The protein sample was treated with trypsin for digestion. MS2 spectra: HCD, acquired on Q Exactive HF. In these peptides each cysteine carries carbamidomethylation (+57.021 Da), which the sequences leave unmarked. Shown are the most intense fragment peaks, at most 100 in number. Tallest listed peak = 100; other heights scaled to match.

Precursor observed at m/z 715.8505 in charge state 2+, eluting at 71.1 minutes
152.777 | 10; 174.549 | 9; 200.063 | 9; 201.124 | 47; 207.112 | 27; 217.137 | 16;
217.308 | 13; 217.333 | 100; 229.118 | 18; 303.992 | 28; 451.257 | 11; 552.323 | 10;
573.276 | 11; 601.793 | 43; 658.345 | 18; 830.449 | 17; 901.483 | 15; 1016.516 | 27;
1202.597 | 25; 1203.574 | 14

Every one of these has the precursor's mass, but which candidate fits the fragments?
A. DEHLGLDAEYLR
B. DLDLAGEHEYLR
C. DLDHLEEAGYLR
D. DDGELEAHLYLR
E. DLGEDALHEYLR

Candidate E: DLGEDALHEYLR. How many b and y ions does each candidate match? 1 for A, 4 for B, 4 for C, 3 for D and 9 for E.

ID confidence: 0.99
Fragment ions:
m/z 830.449: y6
m/z 901.483: y7
m/z 451.257: y7^2
m/z 1016.516: y8
m/z 573.276: y9^2
m/z 1202.597: y10
m/z 601.793: y10^2
m/z 658.345: y11^2
m/z 229.118: b2
m/z 201.124: a2